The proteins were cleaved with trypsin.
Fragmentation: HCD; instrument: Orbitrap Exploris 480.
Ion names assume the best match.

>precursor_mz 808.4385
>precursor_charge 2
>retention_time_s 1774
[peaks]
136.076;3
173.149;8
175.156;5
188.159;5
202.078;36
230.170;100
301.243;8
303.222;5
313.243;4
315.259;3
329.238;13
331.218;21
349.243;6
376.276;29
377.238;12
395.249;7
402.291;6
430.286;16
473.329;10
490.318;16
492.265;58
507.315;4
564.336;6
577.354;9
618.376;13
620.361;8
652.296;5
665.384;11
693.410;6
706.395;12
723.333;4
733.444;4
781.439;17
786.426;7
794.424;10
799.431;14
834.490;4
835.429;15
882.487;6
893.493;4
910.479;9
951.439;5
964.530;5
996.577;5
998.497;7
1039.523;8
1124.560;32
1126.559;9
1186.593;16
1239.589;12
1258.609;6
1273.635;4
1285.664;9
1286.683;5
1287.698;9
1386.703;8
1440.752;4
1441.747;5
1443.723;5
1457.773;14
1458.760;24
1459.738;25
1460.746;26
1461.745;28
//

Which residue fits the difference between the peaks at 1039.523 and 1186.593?
Peak-to-peak difference 147.070; matches phenylalanine (F), residue mass 147.068.

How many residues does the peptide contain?
Residues: 9.

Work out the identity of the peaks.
{"y1 +K[TMT6plex]": 376.276, "y2 +N": 490.318, "y3 +Q": 618.376, "y4 +Y": 781.439, "y5 +E": 910.479, "y6 +E": 1039.523, "y7 +F": 1186.593, "y8 +V": 1285.664, "b1 +[TMT6plex]-T": 331.218, "b2 +V": 430.286, "b3 +F": 577.354, "b4 +E": 706.395, "b6 +EY": 998.497, "b7 +Q": 1126.559, "a1": 303.222, "a2": 402.291, "p-H2O^2": 799.431, "imm. Y": 136.076, "cleaved tag": 230.170}

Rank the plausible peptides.
[TMT6plex]-TVFEEYQNK[TMT6plex]
Estimated confidence: high, 99%
Competing matches: none

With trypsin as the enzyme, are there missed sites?
No, none.

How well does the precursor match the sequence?
A theoretical m/z of 808.4402 puts the error at -2.1 ppm.